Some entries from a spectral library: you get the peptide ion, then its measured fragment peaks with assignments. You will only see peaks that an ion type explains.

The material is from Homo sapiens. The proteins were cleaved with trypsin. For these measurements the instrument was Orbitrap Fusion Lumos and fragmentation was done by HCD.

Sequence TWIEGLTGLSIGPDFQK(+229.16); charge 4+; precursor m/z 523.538
120.0808 629 Imm-F
155.0819 64 int(GP)
159.0766 35 int(TG)
159.0915 58 Imm-W
173.1283 149 int(LS-CO)
183.1128 39 int(LS-H2O)
201.1231 40 int(LS)
213.0868 190 int(PD)
230.1702 213 tag ion
240.1335 76 int(GLS-H2O)
243.1345 50 int(IE)
244.1593 41 y2-NH3 2+
254.1505 42 int(GLT-H2O)
258.1448 54 int(GLS)
260.1393 202 a2
270.1086 339 int(GPD)
272.1591 44 int(GLT)
288.1341 297 b2
300.1562 57 int(IEG)
376.2757 999 y1
383.1925 106 int(IGPD)
401.2124 63 b3
432.2480 167 y5 2+
460.7545 143 y6 2+
486.3194 38 y2-H2O
487.3074 264 y2-NH3
504.3334 494 y2
569.2721 62 b5-H2O
587.2812 90 b5
651.4008 221 y3
749.3994 39 y4-NH3
766.4260 167 y4
840.4228 60 b8-H2O
858.4333 46 b8
863.4790 69 y5
920.4990 119 y6
1040.5365 42 b10-H2O
Match confidence: 99%